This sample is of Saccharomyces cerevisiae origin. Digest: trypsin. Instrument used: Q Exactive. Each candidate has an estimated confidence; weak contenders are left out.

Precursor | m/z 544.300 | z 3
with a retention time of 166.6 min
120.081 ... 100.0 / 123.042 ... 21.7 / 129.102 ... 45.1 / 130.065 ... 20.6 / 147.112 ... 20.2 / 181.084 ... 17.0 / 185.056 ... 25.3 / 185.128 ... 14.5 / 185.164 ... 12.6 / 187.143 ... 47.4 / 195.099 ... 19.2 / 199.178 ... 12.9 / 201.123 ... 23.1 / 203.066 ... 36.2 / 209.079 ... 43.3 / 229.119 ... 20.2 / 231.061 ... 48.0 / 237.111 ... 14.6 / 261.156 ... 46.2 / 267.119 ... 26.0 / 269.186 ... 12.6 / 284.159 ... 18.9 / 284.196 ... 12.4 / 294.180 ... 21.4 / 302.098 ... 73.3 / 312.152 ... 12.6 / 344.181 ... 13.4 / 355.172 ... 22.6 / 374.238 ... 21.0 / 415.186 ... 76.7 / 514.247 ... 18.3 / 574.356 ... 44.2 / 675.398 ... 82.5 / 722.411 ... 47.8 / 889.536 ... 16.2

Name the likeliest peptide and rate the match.
- DDALVVETITSLLNK 0.99

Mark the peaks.
675.398 [y6]; 415.186 [b4]; 302.098 [b3]; 231.061 [b2]; 261.156 [y2]; 129.102 [y1-H2O]; 574.356 [y5]; 203.066 [a2]; 201.123 [int SL]; 374.238 [y3]; 147.112 [y1]; 229.119 [int VE]; 514.247 [b5]; 889.536 [y8]; 185.128 [int AL]; 344.181 [int ETI]; 284.196 [int ALV]

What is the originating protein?
Exosome complex component RRP42 (RRP42, Q12277), residues 87 to 101.

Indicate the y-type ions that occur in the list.
y1, y2, y3, y5, y6 and y8.

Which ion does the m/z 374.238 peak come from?
The peak at m/z 374.238 is assigned to y3, which represents the last 3 residues (LNK), charge 1+.